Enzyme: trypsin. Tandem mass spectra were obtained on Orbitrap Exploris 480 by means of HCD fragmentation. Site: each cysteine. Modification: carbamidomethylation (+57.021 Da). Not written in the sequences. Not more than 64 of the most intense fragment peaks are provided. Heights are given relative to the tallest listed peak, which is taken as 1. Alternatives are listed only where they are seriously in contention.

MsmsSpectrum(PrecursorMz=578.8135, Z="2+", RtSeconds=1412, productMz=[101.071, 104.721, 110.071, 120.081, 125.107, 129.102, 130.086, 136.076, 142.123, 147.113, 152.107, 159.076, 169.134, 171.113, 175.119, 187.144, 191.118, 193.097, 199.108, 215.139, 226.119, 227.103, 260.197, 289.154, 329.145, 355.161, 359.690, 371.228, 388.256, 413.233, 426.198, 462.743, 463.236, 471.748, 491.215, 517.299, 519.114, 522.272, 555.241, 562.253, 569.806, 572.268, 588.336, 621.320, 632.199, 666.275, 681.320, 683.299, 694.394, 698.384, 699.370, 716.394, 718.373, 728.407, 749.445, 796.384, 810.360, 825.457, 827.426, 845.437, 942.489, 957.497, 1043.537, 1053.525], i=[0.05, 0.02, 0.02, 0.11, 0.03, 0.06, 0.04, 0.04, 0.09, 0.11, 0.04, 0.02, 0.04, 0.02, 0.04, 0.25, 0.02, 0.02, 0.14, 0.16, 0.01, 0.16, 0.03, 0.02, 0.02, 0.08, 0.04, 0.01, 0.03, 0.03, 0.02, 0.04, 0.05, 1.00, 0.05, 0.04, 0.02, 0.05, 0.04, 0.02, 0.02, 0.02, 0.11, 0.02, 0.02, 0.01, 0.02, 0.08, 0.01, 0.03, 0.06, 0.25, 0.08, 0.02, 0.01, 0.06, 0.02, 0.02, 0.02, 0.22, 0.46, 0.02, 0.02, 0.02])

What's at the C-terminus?
K (lysine).

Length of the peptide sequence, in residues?
10 residues.

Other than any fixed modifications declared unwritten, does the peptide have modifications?
No modifications to list.

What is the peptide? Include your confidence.
LTPEQAEQIK
ID confidence: 0.99

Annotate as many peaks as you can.
immonium Q at 101.071, y1-H2O at 129.102, y1-NH3 at 130.086, y1 at 147.113, TP-CO internal at 171.113, a2 at 187.144, TP internal at 199.108, b2 at 215.139, PE internal at 227.103, y2 at 260.197, EQA internal at 329.145, PEQ internal at 355.161, y3-NH3 at 371.228, y3 at 388.256, PEQA internal at 426.198, y8-H2O++ at 462.743, y8-NH3++ at 463.236, y8++ at 471.748, y4 at 517.299, y9++ at 522.272, PEQAE internal at 555.241, precursor-H2O++ at 569.806, y5 at 588.336, PEQAEQ internal at 683.299, y6-H2O at 698.384, y6-NH3 at 699.370, y6 at 716.394, y7-H2O at 827.426, y7 at 845.437, y8 at 942.489, y9 at 1043.537

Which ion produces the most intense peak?
The identity of the m/z 471.748 peak is y8++: the last 8 residues (PEQAEQIK), charge 2+.

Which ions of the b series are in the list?
b2.

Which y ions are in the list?
y1, y2, y3, y4, y5, y6, y7, y8 and y9.